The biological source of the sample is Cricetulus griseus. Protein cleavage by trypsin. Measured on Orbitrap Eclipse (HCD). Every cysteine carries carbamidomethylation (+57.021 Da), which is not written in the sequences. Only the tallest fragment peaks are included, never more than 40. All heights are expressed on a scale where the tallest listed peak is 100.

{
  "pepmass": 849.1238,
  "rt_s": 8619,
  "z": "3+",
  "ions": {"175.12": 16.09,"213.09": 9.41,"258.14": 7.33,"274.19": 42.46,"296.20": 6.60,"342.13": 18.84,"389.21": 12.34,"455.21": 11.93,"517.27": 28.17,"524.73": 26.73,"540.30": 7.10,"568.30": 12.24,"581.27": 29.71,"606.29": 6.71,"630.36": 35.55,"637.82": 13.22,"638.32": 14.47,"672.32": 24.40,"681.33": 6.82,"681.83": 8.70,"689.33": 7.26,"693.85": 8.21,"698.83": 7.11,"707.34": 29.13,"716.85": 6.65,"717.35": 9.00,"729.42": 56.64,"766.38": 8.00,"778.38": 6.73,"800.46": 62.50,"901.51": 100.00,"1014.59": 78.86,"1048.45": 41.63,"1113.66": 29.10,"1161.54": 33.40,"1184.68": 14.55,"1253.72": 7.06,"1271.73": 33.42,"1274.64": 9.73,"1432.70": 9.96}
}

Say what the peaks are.
mz,ion
175.12,y1
213.09,PD internal
258.14,SAV internal
274.19,y2
342.13,PDE internal
389.21,y3
455.21,PDEL internal
517.27,y4
524.73,b10^2+
568.30,PDELL internal
581.27,b11^2+
606.29,b6
630.36,y5
637.82,b12^2+
638.32,b12^2+ M+1
672.32,b13-H2O^2+
681.33,b13^2+
681.83,b13^2+ M+1
689.33,b7-H2O
707.34,b7
716.85,b14^2+
717.35,b14^2+ M+1
729.42,y6
766.38,b15^2+
800.46,y7
901.51,y8
1014.59,y9
1048.45,b10
1113.66,y10
1161.54,b11
1184.68,y11
1253.72,y12-H2O
1271.73,y12
1432.70,b14

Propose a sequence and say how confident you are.
GGFKDTTPDELLSAVLTAVLQDVR (firm, 99%)

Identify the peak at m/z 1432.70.
You are looking at b14 at m/z 1432.70, which corresponds to the first 14 residues (GGFKDTTPDELLSA), charge 1+.

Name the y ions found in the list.
y1, y2, y3, y4, y5, y6, y7, y8, y9, y10, y11 and y12.

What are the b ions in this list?
b6, b7, b10, b11, b12, b13, b14 and b15.